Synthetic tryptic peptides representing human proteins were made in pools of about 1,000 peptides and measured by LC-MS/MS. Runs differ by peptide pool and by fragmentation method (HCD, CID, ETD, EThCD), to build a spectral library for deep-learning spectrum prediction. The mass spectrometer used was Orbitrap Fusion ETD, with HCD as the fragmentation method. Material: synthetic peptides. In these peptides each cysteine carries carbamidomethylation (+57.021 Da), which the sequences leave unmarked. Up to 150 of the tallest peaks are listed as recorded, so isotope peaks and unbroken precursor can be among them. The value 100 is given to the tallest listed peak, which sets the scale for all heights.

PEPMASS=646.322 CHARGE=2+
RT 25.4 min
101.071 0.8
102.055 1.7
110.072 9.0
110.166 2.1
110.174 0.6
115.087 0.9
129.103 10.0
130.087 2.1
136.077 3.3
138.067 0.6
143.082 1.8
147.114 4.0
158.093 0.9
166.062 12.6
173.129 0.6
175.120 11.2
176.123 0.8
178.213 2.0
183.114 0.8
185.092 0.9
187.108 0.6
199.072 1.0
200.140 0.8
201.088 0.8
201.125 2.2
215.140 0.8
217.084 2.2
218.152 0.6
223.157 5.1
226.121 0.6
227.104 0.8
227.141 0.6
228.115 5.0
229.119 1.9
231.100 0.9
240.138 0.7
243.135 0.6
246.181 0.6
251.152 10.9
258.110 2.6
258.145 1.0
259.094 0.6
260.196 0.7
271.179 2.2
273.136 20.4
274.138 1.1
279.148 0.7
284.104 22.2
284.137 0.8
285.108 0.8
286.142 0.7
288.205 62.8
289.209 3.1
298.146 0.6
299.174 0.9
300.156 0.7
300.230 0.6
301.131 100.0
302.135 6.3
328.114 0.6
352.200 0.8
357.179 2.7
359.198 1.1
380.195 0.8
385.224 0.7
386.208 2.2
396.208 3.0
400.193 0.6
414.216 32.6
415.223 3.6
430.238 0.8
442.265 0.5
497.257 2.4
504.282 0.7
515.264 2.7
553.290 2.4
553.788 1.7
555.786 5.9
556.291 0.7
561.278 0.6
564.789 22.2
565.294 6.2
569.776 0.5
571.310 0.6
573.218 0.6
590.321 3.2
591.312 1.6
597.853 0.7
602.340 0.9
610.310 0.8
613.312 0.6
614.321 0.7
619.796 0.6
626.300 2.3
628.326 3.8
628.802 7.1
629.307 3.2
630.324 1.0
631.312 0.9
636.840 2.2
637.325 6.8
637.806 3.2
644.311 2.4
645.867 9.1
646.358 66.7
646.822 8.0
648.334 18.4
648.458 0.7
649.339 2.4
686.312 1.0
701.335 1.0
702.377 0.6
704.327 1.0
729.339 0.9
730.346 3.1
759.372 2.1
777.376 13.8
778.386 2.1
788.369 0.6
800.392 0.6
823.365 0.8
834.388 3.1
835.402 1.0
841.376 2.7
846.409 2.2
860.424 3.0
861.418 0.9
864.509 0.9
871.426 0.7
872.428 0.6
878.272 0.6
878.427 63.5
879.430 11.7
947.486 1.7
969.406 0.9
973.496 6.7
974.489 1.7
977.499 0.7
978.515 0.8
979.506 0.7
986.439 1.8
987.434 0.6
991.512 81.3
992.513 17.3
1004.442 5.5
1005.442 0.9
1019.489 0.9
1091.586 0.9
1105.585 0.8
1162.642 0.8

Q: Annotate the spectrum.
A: y1 +R 175.120, y2 +L 288.205, y4 +TD 504.282, y5 +S 591.312, y6 +G 648.334, y7 +E 777.376, y8 +T 878.427, y9 +L 991.512, y10(2+) +H 564.789, b2 +YH 301.131, b3 +L 414.216, b4 +T 515.264, b5 +E 644.311, b6 +G 701.335, b7 +S 788.369, b9 +TD 1004.442, y1-NH3 158.093, y2-NH3 271.179, y3-H2O 385.224, y6-H2O 630.324, y6-NH3 631.312, y7-H2O 759.372, y8-H2O 860.424, y9-H2O 973.496, y10-H2O(2+) 555.786, b3-H2O 396.208, b4-H2O 497.257, b5-H2O 626.300, a2 273.136, parent-NH3(2+) 637.806, internal TD-H2O 199.072, internal DL-CO 201.125, internal LT 215.140, internal TD 217.084, internal HL-CO 223.157, internal DL 229.119, internal TE 231.100, internal HL 251.152, internal HLT 352.200, immonium E 102.055, immonium H 110.072, immonium Y 136.077, y1 M+1 176.123, a2 M+1 274.138, y2 M+1 289.209, b2 M+1 302.135, b3 M+1 415.223, y10-H2O(2+) M+1 556.291, y10(2+) M+1 565.294, y6 M+1 649.339, y7 M+1 778.386, y8-H2O M+1 861.418, y8 M+1 879.430, y9-H2O M+1 974.489, y9 M+1 992.513, b9 M+1 1005.442

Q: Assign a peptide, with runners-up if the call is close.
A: YHLTEGSTDLR
Chance of being right: 99%